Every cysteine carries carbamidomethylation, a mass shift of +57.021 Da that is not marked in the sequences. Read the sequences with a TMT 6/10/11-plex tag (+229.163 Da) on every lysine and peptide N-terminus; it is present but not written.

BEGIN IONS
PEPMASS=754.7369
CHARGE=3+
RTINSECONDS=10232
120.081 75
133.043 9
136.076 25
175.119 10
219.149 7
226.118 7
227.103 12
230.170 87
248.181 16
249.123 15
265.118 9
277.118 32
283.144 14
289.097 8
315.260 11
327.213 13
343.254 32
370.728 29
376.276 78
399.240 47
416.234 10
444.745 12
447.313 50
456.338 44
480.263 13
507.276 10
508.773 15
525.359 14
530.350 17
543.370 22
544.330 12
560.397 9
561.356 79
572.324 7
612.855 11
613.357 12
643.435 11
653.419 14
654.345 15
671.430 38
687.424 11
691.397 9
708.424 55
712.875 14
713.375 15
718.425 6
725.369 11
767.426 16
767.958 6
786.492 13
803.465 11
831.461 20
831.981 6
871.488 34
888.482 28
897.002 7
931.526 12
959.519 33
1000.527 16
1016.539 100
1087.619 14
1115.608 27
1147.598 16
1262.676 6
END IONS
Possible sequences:
  ILSQCGAGVFEYFNAK [99%]
Formula: C98[13C]8H162N22[15N]2O28S
Mass error: -1.4 ppm
Matched intensity: 72%
Bond coverage: 15 of 15
Protein match: Protein mono-ADP-ribosyltransferase PARP4 (PARP4, Q9UKK3)
Location: 1015-1030
Species: Homo sapiens
Observed mass: 2261.189 Da
Order not fixed by the main ion series: none
Peak annotations: 120.081 Imm-F | 133.043 Imm-C(cam) | 136.076 Imm-Y | 230.170 whole tag | 249.123 int. FE-CO | 277.118 int. FE | 289.097 int. QC | 315.260 a1+ | 343.254 b1+ | 376.276 y1+ | 447.313 y2+ | 456.338 b2+ | 525.359 b3-H2O+ | 543.370 b3+ | 544.330 y3-NH3+ | 561.356 y3+ | 643.435 a4+ | 653.419 b4-H2O+ | 671.430 b4+ | 691.397 y4-NH3+ | 708.424 y4+ | 803.465 a5+ | 831.461 b5+ | 871.488 y5+ | 888.482 b6+ | 931.526 a7+ | 959.519 b7+ | 1000.527 y6+ | 1016.539 b8+ | 1087.619 a9+ | 1115.608 b9+ | 1147.598 y7+ | 1262.676 b10+

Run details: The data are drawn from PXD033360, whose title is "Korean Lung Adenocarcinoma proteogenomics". The analysed material came from Homo sapiens. Sample details: material: lung tissue; clinical group: never-smoker lung adenocarcinoma without EGFR or ALK alteration; extract: tryptic peptides, high-pH reversed-phase fraction, global proteome; fraction: 23. Digested with trypsin. The spectra come from Q Exactive, and fragmentation was by HCD.